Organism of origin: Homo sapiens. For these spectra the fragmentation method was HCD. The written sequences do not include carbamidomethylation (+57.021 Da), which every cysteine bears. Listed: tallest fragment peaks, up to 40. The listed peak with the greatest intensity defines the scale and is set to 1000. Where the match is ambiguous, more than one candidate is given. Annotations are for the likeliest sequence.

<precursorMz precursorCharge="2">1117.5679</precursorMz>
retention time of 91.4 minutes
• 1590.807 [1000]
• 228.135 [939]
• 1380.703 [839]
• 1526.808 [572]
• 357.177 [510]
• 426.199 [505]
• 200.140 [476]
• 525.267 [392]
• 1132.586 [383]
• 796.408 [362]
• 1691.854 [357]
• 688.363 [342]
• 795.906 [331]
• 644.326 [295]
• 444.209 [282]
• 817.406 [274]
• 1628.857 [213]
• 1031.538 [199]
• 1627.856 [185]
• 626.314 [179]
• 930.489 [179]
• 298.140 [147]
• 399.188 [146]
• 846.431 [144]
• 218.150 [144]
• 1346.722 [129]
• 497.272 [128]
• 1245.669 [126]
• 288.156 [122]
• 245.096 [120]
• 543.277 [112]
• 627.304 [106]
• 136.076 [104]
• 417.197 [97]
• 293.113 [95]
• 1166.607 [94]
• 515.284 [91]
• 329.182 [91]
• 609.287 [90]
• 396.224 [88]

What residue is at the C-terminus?
Lysine, K.

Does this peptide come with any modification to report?
Yes. What should be reported: oxidation on M8.

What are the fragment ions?
218.150 y2, 688.363 y7, 817.406 y8, 930.489 y9, 1031.538 y10, 1132.586 y11, 1245.669 y12, 1346.722 y13, 1590.807 y15, 795.906 y15++, 1691.854 y16, 846.431 y16++, 228.135 b2, 357.177 b3, 444.209 b4, 543.277 b5, 644.326 b6, 1526.808 y15-CH4SO, 1627.856 y16-CH4SO, 426.199 b4-H2O, 525.267 b5-H2O, 626.314 b6-H2O, 627.304 b6-NH3, 200.140 a2, 329.182 a3, 515.284 a5, 245.096 int(PM(+15.99)), 288.156 int(SVT), 417.197 int(ESVT), 796.408 y15++ iso1, 1628.857 y16-CH4SO iso1

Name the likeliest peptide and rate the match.
1. NLESVTPM(+15.99)TLTTLEGGNLEAK 0.99

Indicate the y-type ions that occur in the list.
y2, y7, y8, y9, y10, y11, y12, y13, y15 and y16.